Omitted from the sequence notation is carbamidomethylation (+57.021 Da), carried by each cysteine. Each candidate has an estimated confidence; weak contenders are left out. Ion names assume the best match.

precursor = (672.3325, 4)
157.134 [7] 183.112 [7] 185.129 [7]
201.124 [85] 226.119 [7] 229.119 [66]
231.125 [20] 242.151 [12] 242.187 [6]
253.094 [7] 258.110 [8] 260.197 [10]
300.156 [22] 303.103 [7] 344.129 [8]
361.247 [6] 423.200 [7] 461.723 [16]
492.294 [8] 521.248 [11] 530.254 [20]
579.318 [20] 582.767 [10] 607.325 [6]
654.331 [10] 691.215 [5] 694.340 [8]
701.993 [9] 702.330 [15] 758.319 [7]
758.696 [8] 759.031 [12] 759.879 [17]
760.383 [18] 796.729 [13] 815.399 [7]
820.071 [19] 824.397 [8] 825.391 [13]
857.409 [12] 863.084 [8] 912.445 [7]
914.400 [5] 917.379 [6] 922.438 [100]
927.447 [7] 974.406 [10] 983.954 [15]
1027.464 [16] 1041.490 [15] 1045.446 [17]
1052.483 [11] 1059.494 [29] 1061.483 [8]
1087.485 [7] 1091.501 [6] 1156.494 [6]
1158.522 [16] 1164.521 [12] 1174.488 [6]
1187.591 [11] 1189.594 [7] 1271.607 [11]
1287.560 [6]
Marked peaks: 260.20 [y2 +IK]; 361.25 [y3 +T]; 579.32 [y5 +MS]; 694.34 [y6 +D]; 825.39 [y7 +M]; 922.44 [y8 +P]; 461.72 [y8²⁺]; 1059.49 [y9 +H]; 530.25 [y9²⁺]; 1187.59 [y10 +K]; 983.95 [y16²⁺]; 1052.48 [y17²⁺ +H]; 701.99 [y17³⁺]; 758.70 [y19³⁺ +GL]; 820.07 [y21³⁺ +AL]; 863.08 [y22³⁺ +E]; 229.12 [b2 +VE]; 300.16 [b3 +A]; 1158.52 [b10]; 242.19 [y2-H2O]; 1041.49 [y9-H2O]; 521.25 [y9-H2O²⁺]; 201.12 [a2]; 157.13 [internal AL-CO]; 185.13 [internal AL]; 242.15 [internal ALG]; 253.09 [internal HD]; 344.13 [internal PMD]; 423.20 [internal GLHD]; 702.33 [y17³⁺ isotope]; 759.03 [y19³⁺ isotope]
Peptide matches:
  VEALGLHDYCDIIKHPMDMSTIK, 99%
Formula: C117H188N30O36S3
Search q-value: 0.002
From protein: Bromodomain-containing protein 4 (BRD4, O60885)
Organism: Homo sapiens
Termini: one end was not made by the enzyme
Stretches of unproven order: G5-L6, D8-C10, D11-I13, M19-S20, I22-K23

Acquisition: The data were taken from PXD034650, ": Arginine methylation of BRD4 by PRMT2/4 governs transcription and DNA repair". Species: Homo sapiens. Sample conditions: strain: HEK293T; material: Myc-BRD4 immunoprecipitate gel band; genotype: overexpression of Myc-BRD4. Digestion: trypsin. Instrument used: Orbitrap Fusion Lumos. Fragmentation used: HCD.